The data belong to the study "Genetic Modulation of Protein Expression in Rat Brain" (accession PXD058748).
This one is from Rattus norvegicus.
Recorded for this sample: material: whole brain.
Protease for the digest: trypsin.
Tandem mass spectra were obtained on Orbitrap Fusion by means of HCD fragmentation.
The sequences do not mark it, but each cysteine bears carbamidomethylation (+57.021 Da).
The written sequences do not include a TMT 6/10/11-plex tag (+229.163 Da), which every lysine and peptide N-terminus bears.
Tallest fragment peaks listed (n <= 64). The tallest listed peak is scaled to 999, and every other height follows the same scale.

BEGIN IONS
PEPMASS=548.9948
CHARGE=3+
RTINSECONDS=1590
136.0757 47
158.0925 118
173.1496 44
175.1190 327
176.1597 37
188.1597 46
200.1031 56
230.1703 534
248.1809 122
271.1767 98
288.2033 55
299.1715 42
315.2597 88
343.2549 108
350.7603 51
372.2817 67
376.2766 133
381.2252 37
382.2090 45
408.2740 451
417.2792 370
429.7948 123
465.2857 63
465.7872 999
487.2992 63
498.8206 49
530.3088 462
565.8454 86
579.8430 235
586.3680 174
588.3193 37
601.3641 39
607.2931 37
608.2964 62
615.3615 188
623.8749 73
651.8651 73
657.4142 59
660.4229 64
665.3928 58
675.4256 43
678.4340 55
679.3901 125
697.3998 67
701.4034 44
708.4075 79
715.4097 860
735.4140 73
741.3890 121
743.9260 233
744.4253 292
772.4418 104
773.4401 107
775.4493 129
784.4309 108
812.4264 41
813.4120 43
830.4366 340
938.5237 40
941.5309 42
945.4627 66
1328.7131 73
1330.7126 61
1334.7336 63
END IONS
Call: LKDDEVAQLR
Probability correct: 99%
Explained intensity: 63%; Backbone bonds with an ion: 9 of 9; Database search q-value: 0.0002; Protein's organism: Rattus norvegicus; Measured neutral mass: 1643.963 Da; Stretches of unproven order: none
Annotation: 175.1190 is y1, 288.2033 is y2, 487.2992 is y4, 586.3680 is y5, 715.4097 is y6, 830.4366 is y7, 945.4627 is y8, 651.8651 is y9 2+, 343.2549 is b1, 350.7603 is b2 2+, 408.2740 is b3 2+, 465.7872 is b4 2+, 530.3088 is b5 2+, 579.8430 is b6 2+, 615.3615 is b7 2+, 679.3901 is b8 2+, 158.0925 is y1-NH3, 271.1767 is y2-NH3, 697.3998 is y6-H2O, 812.4264 is y7-H2O, 813.4120 is y7-NH3, 315.2597 is a1, 200.1031 is AQ internal, 299.1715 is VAQ internal, 588.3193 is KDD internal, 230.1703 is intact tag